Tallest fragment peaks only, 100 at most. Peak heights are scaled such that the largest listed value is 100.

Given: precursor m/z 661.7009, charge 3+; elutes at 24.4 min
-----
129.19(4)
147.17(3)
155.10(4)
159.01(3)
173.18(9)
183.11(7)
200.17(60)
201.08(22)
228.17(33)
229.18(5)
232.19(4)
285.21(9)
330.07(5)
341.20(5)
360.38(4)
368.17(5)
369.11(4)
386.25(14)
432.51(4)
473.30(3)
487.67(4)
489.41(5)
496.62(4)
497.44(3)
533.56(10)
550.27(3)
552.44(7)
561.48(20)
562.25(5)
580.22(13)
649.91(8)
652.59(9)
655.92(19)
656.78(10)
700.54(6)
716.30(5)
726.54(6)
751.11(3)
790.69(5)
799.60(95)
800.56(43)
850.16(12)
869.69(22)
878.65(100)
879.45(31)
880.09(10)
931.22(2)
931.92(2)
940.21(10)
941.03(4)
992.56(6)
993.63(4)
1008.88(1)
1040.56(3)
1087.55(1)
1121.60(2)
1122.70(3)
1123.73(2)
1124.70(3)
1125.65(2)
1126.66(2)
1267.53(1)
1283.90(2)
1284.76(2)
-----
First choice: NLGTPTSSTPRPSITPTKK
Chance of being right: 0.99
Next best: -
Modified residues: none
Error: +0.6 ppm
Matched intensity: 57%
Precursor neutral mass: 1982.081 Da
Fragment ions:
m/z 147.17: y1+
m/z 200.17: a2+
m/z 228.17: b2+
m/z 285.21: b3+
m/z 368.17: b4-H2O+
m/z 386.25: b4+
m/z 473.30: y4+
m/z 533.56: y15+++
m/z 580.22: y17-H2O+++
m/z 655.92: p-H2O+++
m/z 700.54: y13++
m/z 751.11: y14++
m/z 799.60: y15++
m/z 850.16: y16++
m/z 869.69: y17-H2O++
m/z 878.65: y17++
m/z 1124.70: y10+
m/z 1125.65: y10+ M+1

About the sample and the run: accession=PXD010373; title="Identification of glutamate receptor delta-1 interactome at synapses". Sample origin: Mus musculus. Conditions of this sample: strain: Swiss; material: brain synaptic membrane fraction; time: postnatal day 15; extract: immunoprecipitation, on-bead tryptic digest. enzyme=trypsin. Mass spectrometer Orbitrap Fusion Lumos, fragmentation HCD. Expect fragment mass errors of up to 0.5 m/z.